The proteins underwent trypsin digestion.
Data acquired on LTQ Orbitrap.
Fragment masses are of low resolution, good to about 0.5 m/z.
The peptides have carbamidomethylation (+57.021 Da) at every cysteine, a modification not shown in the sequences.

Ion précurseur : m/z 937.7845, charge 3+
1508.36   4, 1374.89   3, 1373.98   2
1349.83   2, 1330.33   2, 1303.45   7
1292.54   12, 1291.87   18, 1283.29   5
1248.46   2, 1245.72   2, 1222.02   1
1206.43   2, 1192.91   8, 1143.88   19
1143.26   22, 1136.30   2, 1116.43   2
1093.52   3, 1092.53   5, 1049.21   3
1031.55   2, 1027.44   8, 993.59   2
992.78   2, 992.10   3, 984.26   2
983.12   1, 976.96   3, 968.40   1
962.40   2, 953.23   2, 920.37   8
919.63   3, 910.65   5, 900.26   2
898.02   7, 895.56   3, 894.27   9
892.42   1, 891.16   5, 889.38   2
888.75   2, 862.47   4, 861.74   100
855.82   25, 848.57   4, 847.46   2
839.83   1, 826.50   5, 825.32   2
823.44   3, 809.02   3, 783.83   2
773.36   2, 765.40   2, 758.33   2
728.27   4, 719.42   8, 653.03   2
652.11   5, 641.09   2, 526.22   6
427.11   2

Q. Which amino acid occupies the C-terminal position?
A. That is lysine (K).

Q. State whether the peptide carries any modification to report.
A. The answer is yes: a heavy SILAC label on K13 and a heavy SILAC label on K25.

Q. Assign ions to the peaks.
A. 728.27 y7 | 891.16 y8 +Y | 1303.45 y12 | 652.11 y12 2+ | 719.42 y13 2+ +K(+6.02) | 848.57 y15 2+ +EE | 898.02 y16 2+ +V | 1027.44 y18 2+ +MQ | 1291.87 y23 2+ | 861.74 y23 3+ | 889.38 b8 | 910.65 b16 2+ | 1330.33 b24 2+ | 855.82 y23-H2O 3+ | 894.27 y24-H2O 3+ | 1143.26 y20 2+ or b20 2+

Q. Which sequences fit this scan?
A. IDPTVTMMQVEEK(+6.02)PDVTYSDVGGCK(+6.02) (confidence 0.99)